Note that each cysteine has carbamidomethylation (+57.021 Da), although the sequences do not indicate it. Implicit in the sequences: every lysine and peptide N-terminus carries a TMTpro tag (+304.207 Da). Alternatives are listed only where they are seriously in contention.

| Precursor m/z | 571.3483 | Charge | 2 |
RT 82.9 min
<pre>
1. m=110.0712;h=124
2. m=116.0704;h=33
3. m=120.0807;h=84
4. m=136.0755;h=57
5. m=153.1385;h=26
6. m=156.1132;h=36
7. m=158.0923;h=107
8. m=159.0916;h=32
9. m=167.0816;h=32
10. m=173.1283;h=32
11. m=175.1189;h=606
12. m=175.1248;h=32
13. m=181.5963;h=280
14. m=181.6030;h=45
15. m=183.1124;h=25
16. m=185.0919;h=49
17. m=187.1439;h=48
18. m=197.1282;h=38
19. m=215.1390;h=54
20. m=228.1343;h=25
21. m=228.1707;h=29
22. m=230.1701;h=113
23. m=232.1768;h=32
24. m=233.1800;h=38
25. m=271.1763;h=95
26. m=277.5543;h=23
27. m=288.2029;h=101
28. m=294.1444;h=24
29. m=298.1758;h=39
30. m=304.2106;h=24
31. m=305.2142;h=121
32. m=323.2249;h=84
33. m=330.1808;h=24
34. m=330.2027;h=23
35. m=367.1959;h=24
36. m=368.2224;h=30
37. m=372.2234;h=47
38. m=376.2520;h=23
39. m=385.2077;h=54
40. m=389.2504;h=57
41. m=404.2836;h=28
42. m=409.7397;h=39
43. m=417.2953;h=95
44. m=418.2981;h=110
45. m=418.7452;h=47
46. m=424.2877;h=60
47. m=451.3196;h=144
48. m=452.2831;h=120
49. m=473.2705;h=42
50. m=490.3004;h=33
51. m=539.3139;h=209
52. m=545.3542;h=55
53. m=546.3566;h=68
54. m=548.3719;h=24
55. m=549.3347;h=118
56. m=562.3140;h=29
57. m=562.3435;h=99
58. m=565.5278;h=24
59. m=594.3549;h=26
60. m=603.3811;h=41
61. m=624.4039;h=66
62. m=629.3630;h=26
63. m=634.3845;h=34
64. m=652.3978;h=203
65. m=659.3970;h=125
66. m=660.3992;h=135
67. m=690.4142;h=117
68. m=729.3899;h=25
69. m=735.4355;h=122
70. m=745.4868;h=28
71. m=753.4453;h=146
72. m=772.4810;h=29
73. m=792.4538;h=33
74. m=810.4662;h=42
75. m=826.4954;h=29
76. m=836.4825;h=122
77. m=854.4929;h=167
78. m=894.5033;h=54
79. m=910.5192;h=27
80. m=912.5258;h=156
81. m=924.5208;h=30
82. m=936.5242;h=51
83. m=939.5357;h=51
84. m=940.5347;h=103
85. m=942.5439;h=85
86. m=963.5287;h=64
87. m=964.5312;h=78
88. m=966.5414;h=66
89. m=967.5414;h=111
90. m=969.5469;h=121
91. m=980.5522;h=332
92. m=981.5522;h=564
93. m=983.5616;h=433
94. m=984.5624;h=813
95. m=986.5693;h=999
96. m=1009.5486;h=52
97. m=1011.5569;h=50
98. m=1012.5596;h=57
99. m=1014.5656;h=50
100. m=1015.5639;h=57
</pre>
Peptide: FSLTTLR - 75%; else FSITTLR - 20%
Mass alone cannot separate the I and L versions.
Observed mass: 1140.682 Da
Explained peaks for the leading candidate: 120.08: F immonium; 158.09: y(1)-NH3; 175.12: y(1); 271.18: y(2)-NH3; 288.20: y(2); 305.21: cleaved tag; 372.22: y(3)-NH3; 389.25: y(3); 424.29: a(1); 452.28: b(1); 473.27: y(4)-NH3; 490.30: y(4); 539.31: b(2); 562.34: prec-H2O^2; 603.38: y(5); 624.40: a(3); 634.38: b(3)-H2O; 652.40: b(3); 690.41: y(6); 735.44: b(4)-H2O; 753.45: b(4); 826.50: a(5); 836.48: b(5)-H2O; 854.49: b(5)

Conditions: Sample source (organism): Mus musculus. Recorded for this sample: material: liver; mixed channels: liver from 8 mouse strains (129S1/SvImJ, A/J, C57BL/6J, CAST/EiJ, NOD/ShiLtJ, NZO/HlLtJ, PWK/PhJ, WSB/EiJ). Digestion protease: trypsin. Fragmentation: HCD; instrument: Orbitrap Eclipse.